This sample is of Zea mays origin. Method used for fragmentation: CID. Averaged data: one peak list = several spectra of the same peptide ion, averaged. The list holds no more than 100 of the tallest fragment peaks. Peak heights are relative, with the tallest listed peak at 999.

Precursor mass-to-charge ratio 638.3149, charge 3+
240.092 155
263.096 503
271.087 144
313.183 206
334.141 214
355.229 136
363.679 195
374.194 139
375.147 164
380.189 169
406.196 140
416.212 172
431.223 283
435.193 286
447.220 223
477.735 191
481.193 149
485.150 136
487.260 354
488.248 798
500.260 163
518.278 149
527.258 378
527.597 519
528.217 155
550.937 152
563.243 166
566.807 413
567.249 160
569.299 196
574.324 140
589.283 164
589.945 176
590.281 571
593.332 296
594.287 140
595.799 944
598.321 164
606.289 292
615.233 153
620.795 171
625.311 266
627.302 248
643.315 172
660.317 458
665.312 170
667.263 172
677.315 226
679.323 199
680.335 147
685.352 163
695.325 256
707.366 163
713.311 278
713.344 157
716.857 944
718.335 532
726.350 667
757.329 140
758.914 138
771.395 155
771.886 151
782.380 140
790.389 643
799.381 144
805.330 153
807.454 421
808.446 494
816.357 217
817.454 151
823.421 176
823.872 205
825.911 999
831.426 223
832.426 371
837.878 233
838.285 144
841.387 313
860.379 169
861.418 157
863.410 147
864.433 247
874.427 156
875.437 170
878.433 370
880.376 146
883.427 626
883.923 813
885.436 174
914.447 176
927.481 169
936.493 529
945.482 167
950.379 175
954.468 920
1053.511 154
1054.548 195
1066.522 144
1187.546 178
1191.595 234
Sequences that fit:
* FDAFLEHVLDTHGQQR	99%
Modifications: none
Calculated mass: 1911.9228 Da
Share of listed intensity explained: 45%
Cleavages seen: 13 of 15
Stretches of unproven order: Q14-R16
Assignments: 431.223 -> y3+, 488.248 -> y4+, 625.311 -> y5+, 726.350 -> y6+, 363.679 -> y6++, 841.387 -> y7+, 954.468 -> y8+, 477.735 -> y8++, 1053.511 -> y9+, 527.258 -> y9++, 595.799 -> y10++, 660.317 -> y11++, 716.857 -> y12++, 790.389 -> y13++, 825.911 -> y14++, 550.937 -> y14+++, 883.427 -> y15++, 589.283 -> y15+++, 263.096 -> b2+, 334.141 -> b3+, 481.193 -> b4+, 594.287 -> b5+, 860.379 -> b7+, 1187.546 -> b10+, 713.344 -> b12++, 518.278 -> y9-H2O++, 874.427 -> y15-H2O++, 1054.548 -> b9-H2O+, 861.418 -> b15-NH3++, 380.189 -> LEH internal, 447.220 -> DAFL internal, 883.923 -> y15++ isotope